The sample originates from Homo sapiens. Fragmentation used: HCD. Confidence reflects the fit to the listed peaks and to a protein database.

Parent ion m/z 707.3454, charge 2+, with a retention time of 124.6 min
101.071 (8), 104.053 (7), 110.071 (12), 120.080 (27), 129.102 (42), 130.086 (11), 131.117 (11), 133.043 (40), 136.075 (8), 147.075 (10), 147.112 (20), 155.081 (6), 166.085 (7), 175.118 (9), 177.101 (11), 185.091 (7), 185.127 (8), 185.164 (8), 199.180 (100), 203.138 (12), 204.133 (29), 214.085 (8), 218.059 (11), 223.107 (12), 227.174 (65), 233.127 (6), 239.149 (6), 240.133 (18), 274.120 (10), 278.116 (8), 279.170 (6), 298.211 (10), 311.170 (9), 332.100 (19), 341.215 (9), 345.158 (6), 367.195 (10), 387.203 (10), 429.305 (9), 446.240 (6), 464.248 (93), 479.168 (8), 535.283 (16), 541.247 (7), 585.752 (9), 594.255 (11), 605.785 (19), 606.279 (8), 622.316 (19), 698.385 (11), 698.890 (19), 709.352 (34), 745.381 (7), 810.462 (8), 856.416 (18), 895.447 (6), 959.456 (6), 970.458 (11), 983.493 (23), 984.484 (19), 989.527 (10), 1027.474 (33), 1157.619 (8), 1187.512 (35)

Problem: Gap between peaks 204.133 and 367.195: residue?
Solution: The separation is 163.062, consistent with tyrosine (Y) at residue mass 163.063.

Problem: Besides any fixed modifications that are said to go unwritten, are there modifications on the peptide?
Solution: Yes, list carbamidomethylation on C3.

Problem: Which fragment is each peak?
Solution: 147.112 [y1], 204.133 [y2], 367.195 [y3], 464.248 [y4], 535.283 [y5], 622.316 [y6], 709.352 [y7], 856.416 [y8], 970.458 [y9], 1027.474 [y10], 1187.512 [y11], 594.255 [y11++], 227.174 [b2], 387.203 [b3], 129.102 [y1-H2O], 130.086 [y1-NH3], 446.240 [y4-H2O], 541.247 [b5-NH3], 199.180 [a2], 218.059 [int. C[Carbamidomethyl]G], 274.120 [int. LC[Carbamidomethyl]], 332.100 [int. C[Carbamidomethyl]GN], 479.168 [int. C[Carbamidomethyl]GNF], 120.080 [imm F], 133.043 [imm C(cam)], 136.075 [imm Y]

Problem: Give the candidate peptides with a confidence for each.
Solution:
1. ILC[Carbamidomethyl]GNFSSAPYGK | firm, 99%

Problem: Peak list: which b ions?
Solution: b2 and b3.

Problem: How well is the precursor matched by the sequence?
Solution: The theoretical value, m/z 707.3452, yields a relative error of +0.3 ppm.

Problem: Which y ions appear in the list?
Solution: y1, y2, y3, y4, y5, y6, y7, y8, y9, y10 and y11.